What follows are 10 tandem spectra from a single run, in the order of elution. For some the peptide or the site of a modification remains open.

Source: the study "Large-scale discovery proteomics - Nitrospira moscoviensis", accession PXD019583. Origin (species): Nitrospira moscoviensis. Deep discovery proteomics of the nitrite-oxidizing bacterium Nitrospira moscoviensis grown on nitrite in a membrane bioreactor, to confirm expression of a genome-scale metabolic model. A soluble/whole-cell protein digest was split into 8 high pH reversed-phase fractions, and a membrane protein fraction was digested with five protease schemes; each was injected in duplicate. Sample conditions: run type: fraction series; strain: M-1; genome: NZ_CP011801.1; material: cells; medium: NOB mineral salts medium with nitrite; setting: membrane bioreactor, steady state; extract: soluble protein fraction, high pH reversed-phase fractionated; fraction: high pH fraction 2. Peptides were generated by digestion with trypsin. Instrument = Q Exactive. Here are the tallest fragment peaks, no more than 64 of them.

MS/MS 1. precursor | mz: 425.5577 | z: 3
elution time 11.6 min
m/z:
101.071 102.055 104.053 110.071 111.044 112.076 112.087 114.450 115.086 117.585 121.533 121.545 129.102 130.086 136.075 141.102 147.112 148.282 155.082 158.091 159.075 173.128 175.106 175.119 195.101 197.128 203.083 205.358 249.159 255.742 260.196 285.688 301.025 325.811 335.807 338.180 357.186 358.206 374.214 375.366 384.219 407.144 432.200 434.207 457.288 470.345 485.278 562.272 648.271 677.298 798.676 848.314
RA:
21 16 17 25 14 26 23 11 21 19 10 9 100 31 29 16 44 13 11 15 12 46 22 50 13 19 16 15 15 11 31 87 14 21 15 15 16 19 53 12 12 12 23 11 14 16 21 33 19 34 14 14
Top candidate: RKEALDGMQAR, probability 85%
Modified residues: none
Theoretical neutral mass: 1273.6561 Da
Share of listed intensity explained: 26%
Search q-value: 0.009
Order taken from the database: R1-A4, G7-M8, Q9-A10
Peak labels: 175.119 [y1]; 374.214 [y3]; 562.272 [y5]; 677.298 [y6]; 485.278 [b4]; 158.091 [y1-NH3]; 357.186 [y3-NH3]; 457.288 [a4]; 101.071 [imm Q]; 102.055 [imm E]; 104.053 [imm M]; 112.087 [imm R-NH3]

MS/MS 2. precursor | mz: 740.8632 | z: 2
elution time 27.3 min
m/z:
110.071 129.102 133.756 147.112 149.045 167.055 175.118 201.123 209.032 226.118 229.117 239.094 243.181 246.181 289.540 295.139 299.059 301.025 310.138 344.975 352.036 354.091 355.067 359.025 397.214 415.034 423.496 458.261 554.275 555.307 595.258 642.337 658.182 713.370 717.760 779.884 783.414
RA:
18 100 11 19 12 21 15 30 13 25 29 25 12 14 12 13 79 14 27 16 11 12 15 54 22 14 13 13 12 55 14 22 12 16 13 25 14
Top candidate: not identified

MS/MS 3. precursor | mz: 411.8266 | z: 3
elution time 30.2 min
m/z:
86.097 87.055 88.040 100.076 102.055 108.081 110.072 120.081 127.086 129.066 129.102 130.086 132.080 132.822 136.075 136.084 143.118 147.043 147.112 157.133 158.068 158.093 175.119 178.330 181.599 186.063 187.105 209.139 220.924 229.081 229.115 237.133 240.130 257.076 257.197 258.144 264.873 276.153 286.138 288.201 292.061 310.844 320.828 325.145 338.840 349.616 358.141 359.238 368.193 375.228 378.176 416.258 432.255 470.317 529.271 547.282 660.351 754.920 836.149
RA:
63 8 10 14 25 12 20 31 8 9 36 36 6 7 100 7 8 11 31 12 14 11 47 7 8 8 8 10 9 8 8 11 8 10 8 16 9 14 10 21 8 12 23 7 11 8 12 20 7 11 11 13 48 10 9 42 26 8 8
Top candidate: no reliable match

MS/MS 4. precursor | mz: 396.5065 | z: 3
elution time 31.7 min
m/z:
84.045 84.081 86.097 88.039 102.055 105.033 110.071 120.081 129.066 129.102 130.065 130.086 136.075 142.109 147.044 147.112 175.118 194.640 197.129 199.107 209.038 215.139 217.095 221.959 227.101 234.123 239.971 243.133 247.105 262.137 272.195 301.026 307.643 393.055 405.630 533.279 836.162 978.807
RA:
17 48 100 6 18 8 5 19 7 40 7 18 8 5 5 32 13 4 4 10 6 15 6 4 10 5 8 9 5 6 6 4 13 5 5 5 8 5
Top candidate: unassigned

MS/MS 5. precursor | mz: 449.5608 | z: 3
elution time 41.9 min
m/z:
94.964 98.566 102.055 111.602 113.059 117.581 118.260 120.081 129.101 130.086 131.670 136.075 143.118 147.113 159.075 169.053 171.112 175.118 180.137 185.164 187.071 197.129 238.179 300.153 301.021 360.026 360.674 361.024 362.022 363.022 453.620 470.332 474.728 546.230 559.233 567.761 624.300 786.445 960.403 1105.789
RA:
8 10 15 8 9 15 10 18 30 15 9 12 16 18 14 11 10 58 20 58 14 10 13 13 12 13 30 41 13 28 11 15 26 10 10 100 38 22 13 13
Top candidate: VLGELDREMER, probability 95%
Modified residues: none
Theoretical neutral mass: 1345.6660 Da
Share of listed intensity explained: 43%
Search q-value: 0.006
Order taken from the database: G3-E4, L5-D6, R7-E10
Peak labels: 175.118 [y1]; 360.674 [y5²⁺]; 474.728 [y7²⁺]; 567.761 [y9²⁺]; 624.300 [y10²⁺]; 546.230 [y4-H2O]; 185.164 [a2]; 300.153 [int. LGE]; 102.055 [imm E]

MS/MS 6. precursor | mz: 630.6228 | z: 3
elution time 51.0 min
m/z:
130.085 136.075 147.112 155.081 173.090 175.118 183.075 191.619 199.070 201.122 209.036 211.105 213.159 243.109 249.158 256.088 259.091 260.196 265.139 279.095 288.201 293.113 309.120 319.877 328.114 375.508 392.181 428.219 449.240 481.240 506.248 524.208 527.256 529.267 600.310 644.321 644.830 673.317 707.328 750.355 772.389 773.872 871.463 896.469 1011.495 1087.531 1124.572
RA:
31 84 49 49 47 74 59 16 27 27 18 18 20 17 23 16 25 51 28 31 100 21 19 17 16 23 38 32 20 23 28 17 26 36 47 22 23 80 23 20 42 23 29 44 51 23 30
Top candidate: EAGSEEYLDSEKYEIK, probability 90%
Modified residues: none
Theoretical neutral mass: 1888.8578 Da
Share of listed intensity explained: 34%
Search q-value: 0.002
Order taken from the database: E1-E6, S10-E14
Peak labels: 147.112 [y1]; 260.196 [y2]; 896.469 [y7]; 1011.495 [y8]; 506.248 [y8²⁺]; 1124.572 [y9]; 644.321 [y10²⁺]; 130.085 [y1-NH3]; 183.075 [b2-H2O]; 173.090 [a2]; 392.181 [int. YLD]; 136.075 [imm Y]

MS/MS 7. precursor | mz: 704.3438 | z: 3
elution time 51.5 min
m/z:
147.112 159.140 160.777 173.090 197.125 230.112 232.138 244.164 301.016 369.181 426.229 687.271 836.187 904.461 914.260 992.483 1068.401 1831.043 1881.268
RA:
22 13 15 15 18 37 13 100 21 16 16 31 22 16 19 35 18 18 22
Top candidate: not identified

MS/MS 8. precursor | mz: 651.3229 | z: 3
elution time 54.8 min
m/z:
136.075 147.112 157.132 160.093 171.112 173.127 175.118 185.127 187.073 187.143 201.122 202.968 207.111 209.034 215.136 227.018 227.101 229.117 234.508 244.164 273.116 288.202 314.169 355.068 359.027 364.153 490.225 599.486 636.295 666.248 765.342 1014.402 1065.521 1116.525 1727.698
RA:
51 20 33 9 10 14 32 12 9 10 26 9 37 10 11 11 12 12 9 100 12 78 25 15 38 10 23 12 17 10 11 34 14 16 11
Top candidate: no reliable match

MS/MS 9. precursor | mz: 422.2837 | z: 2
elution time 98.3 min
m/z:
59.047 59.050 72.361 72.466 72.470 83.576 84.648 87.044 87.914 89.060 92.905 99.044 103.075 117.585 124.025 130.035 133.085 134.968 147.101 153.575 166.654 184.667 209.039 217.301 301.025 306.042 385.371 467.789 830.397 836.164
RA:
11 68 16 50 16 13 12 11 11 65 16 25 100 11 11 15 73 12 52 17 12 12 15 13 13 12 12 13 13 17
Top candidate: no reliable match

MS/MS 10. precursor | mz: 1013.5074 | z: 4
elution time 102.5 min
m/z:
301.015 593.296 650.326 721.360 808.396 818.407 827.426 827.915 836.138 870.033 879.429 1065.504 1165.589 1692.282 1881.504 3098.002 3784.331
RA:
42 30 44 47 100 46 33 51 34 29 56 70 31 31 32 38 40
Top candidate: unassigned